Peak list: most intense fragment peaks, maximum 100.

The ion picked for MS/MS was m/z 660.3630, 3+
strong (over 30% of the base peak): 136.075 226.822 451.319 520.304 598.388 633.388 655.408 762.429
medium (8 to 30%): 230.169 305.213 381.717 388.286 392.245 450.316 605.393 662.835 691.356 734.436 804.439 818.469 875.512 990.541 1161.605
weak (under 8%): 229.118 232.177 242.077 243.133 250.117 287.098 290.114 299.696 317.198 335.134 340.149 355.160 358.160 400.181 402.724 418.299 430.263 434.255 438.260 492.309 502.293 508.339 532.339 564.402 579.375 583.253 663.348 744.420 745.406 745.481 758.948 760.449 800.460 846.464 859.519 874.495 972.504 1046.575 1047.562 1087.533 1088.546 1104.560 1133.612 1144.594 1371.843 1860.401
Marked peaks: 136.075 immonium Y; 229.118 int(LD); 243.133 int(LE); 287.098 int(DGN); 299.696 y2++; 305.213 whole tag; 335.134 int(GNY); 340.149 int(ELD-H2O); 358.160 int(ELD); 392.245 b1; 400.181 int(LDGN); 451.319 y1; 492.309 a2; 502.293 b2-H2O; 520.304 b2; 598.388 y2; 605.393 a3; 633.388 b3; 655.408 y3; 734.436 a4; 744.420 b4-H2O; 745.406 b4-NH3; 762.429 b4; 800.460 y4-H2O; 818.469 y4; 875.512 b5; 972.504 y6-NH3; 990.541 b6; 1047.562 b7; 1087.533 y7-NH3; 1088.546 y7-NH3 M+1; 1104.560 y7; 1133.612 a8; 1161.605 b8
Likeliest peptide: [TMTpro]-SQLELDGNYGFK[TMTpro], almost certain, 99%
PTMs: a TMTpro tag on the N-terminus and a TMTpro tag on K12
Elemental formula: C77[13C]14H141N17[15N]4O27
Calculated monoisotopic mass: 1978.0657 Da
Precursor mass error: +0.7 ppm
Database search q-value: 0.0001
Protein: Translocation and assembly module TamB C-terminal domain-containing protein (Bd2494, Q6MKB2)
Protein positions: 347-358
Order not shown by the fragments: none

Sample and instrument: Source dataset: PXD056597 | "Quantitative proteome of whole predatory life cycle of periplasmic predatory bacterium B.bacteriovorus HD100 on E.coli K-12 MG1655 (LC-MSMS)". The biological material was derived from Bdellovibrio bacteriovorus HD100. Sample details: strain: HD100 and K-12 MG1655; material: cell pellet; genotype: wild type; medium: Ca/HEPES buffer. The enzyme used for digestion was trypsin. Spectra were acquired on Orbitrap Fusion Lumos.